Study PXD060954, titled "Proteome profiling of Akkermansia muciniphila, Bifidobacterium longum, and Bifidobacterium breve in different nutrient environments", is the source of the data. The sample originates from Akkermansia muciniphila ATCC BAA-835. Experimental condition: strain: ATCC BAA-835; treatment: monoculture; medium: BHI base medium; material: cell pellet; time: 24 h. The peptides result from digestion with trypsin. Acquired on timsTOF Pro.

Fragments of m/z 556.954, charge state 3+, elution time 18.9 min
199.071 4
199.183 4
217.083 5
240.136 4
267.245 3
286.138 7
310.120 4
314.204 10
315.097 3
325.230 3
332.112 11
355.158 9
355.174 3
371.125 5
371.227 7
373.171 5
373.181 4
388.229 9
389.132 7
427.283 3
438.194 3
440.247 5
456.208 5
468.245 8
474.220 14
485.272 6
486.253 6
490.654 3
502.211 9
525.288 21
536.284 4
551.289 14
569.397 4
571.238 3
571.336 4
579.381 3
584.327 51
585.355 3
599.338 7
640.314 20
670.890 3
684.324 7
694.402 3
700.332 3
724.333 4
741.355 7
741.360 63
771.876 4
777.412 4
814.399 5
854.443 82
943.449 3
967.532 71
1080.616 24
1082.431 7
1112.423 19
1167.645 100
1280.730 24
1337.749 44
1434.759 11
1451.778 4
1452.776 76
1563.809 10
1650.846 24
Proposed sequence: DTDGLSILITDHNVR
Posterior probability: 99%
Formula: C70H117N21O26
Cleavages seen: 12 of 14
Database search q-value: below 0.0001
Protein: ABC transporter related (Amuc_0679, B2UPY1)
Residues: 191-205
Organism: Akkermansia muciniphila
Observed mass: 1667.840 Da
Residues the ladder does not order: N13-R15
Peak labels:
199.071 4 b2-18
199.183 4 n/a
217.083 5 b2
240.136 4 n/a
267.245 3 n/a
286.138 7 internal DGL
310.120 4 n/a
314.204 10 internal LSI
315.097 3 n/a
325.230 3 n/a
332.112 11 b3
355.158 9 n/a
355.174 3 n/a
371.125 5 n/a
371.227 7 internal GLSI
373.171 5 internal DGLS
373.181 4 n/a
388.229 9 y3
389.132 7 b4
427.283 3 n/a
438.194 3 n/a
440.247 5 n/a
456.208 5 n/a
468.245 8 n/a
474.220 14 a5
485.272 6 n/a
486.253 6 n/a
490.654 3 n/a
502.211 9 b5
525.288 21 y4
536.284 4 n/a
551.289 14 n/a
569.397 4 n/a
571.238 3 b6-18
571.336 4 n/a
579.381 3 n/a
584.327 51 y10^2
585.355 3 n/a
599.338 7 n/a
640.314 20 y5
670.890 3 n/a
684.324 7 b7-18
694.402 3 n/a
700.332 3 n/a
724.333 4 y6-17
741.355 7 n/a
741.360 63 y6
771.876 4 n/a
777.412 4 y14^2
814.399 5 n/a
854.443 82 y7
943.449 3 n/a
967.532 71 y8
1080.616 24 y9
1082.431 7 n/a
1112.423 19 n/a
1167.645 100 y10
1280.730 24 y11
1337.749 44 y12
1434.759 11 y13-18
1451.778 4 n/a
1452.776 76 y13
1563.809 10 n/a
1650.846 24 n/a